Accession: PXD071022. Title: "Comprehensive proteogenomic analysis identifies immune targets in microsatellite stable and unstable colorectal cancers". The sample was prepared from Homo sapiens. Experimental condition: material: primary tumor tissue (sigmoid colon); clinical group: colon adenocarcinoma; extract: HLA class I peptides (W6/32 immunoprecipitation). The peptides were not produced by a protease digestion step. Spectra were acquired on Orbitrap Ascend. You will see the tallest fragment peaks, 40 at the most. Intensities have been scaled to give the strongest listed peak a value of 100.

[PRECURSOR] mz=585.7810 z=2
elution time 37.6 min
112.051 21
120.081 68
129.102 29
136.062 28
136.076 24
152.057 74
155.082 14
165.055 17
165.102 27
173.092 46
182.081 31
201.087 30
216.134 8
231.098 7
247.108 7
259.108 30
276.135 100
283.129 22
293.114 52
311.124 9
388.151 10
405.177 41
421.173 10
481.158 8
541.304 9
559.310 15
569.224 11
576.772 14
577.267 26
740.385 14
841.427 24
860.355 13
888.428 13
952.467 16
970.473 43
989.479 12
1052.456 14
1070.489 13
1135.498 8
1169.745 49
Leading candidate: AEETSKIETY
ID confidence: high, 99%
Next best: none
PTMs: none | Formula: C50H79N11O21 | Theoretical neutral mass: 1169.5452 Da | Precursor error: +1.9 ppm | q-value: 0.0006 | Protein: Zinc finger and BTB domain-containing protein 38 (ZBTB38, Q8NAP3) | Precursor neutral mass: 1169.547 Da | Residues the ladder does not order: A1-E2, S5-E8
Labelled peaks:
112.051 21 ?
120.081 68 ?
129.102 29 ?
136.062 28 ?
136.076 24 Imm-Y
152.057 74 ?
155.082 14 ?
165.055 17 ?
165.102 27 ?
173.092 46 a(2)+
182.081 31 y(1)+
201.087 30 b(2)+
216.134 8 ?
231.098 7 ?
247.108 7 ?
259.108 30 ?
276.135 100 ?
283.129 22 y(2)+
293.114 52 ?
311.124 9 ?
388.151 10 ?
405.177 41 ?
421.173 10 ?
481.158 8 ?
541.304 9 ?
559.310 15 ?
569.224 11 ?
576.772 14 prec-H2O++
577.267 26 prec-NH3++
740.385 14 y(6)+
841.427 24 y(7)+
860.355 13 ?
888.428 13 b(8)+
952.467 16 y(8)-H2O+
970.473 43 y(8)+
989.479 12 b(9)+
1052.456 14 ?
1070.489 13 ?
1135.498 8 ?
1169.745 49 ?